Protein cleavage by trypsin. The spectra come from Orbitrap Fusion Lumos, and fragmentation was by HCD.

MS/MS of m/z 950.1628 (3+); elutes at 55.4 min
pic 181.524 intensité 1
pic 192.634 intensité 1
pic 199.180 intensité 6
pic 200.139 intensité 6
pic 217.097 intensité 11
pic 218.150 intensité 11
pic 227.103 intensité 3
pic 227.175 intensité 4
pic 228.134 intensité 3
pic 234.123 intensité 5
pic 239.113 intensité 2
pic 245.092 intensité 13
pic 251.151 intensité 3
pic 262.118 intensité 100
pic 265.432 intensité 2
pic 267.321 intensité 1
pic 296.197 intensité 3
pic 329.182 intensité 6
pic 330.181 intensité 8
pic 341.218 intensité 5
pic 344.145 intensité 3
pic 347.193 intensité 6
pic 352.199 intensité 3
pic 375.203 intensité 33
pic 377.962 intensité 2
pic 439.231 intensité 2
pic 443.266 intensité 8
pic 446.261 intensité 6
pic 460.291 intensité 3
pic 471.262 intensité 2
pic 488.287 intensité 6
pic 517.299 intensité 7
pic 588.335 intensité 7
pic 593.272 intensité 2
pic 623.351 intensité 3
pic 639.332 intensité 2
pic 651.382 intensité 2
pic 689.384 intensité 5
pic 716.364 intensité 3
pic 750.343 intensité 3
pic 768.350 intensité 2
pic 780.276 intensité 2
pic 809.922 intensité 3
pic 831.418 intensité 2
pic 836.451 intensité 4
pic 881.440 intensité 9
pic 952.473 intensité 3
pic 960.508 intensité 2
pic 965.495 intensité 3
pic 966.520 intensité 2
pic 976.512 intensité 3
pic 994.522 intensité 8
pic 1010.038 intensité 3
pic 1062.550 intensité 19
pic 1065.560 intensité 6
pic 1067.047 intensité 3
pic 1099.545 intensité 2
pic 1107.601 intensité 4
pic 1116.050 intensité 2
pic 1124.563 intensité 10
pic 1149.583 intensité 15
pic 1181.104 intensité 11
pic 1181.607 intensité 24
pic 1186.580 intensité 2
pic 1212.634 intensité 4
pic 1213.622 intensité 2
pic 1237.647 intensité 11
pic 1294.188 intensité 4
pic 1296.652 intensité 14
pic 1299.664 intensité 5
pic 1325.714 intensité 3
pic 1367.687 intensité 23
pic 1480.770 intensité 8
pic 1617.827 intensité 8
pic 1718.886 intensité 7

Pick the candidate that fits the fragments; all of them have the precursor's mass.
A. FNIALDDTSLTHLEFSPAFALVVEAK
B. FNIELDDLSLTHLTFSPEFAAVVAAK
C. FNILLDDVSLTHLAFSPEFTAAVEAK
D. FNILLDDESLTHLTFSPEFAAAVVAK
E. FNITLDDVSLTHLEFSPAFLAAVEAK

Candidate C, FNILLDDVSLTHLAFSPEFTAAVEAK. In terms of matched b and y ions, the counts are 7 for A, 6 for B, 24 for C, 11 for D and 10 for E.

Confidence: high, 99%
Annotated peaks: 199.180 is internal IL-CO | 200.139 is y2-H2O | 218.150 is y2 | 227.103 is internal PE | 227.175 is internal IL | 228.134 is internal NI | 234.123 is a2 | 239.113 is internal TH | 245.092 is b2-NH3 | 251.151 is internal HL | 262.118 is b2 | 329.182 is y3-H2O | 341.218 is internal NIL | 344.145 is internal LDD | 347.193 is y3 | 352.199 is internal LTH | 375.203 is b3 | 439.231 is internal SLTH | 446.261 is y4 | 460.291 is a4 | 471.262 is b4-NH3 | 488.287 is b4 | 517.299 is y5 | 588.335 is y6 | 689.384 is y7 | 831.418 is b7 | 836.451 is y8 | 965.495 is y9 | 1062.550 is y10 | 1067.047 is y20^2 | 1116.050 is y21-NH3^2 | 1124.563 is y21^2 | 1149.583 is y11 | 1181.104 is y22^2 | 1181.607 is y22^2 isotope | 1237.647 is y23^2 | 1294.188 is y24^2 | 1296.652 is y12 | 1367.687 is y13 | 1480.770 is y14 | 1617.827 is y15 | 1718.886 is y16